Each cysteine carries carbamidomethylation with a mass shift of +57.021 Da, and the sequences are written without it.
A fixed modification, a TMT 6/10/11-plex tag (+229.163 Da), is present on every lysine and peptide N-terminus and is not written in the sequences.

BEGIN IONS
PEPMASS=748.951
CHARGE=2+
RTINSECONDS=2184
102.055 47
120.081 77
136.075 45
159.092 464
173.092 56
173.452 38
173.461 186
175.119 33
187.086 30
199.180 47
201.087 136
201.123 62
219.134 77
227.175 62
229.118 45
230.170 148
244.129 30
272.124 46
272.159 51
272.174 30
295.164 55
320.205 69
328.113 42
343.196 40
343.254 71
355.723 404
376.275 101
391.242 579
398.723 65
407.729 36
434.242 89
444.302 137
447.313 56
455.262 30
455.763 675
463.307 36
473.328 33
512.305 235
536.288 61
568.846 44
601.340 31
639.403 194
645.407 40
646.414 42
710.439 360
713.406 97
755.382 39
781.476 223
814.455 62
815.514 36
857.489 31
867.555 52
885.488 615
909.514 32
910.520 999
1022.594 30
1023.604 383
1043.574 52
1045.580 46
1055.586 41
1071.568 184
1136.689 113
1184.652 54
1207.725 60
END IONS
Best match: LAGPAAAELLAATV
How sure: very strong, 99%
Formula: C65[13C]4H118N15[15N]O20; Cleavages seen: 9 of 13; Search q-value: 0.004; Neutral mass: 1495.887 Da; Termini: one end was not made by the enzyme
Assignments:
y_2: 219.134
b_1: 343.254
b_5: 639.403
b_6: 710.439
b_7: 781.476
b_8: 910.520
b_9: 1023.604
b_10: 1136.689
b_11: 1207.725
y_2-H2O: 201.123
y_3-H2O: 272.159
y_4-H2O: 343.196
internal AAT: 244.129
internal AAE: 272.124
Imm-E: 102.055
intact tag: 230.170

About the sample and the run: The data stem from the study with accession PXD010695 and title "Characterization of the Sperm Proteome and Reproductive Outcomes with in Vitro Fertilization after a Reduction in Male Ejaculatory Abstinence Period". The analysed material came from Homo sapiens. Sample conditions: material: sperm from semen; clinical group: normal. Digestion was done with trypsin. The instrument in this experiment was Orbitrap Fusion; ions were fragmented by HCD.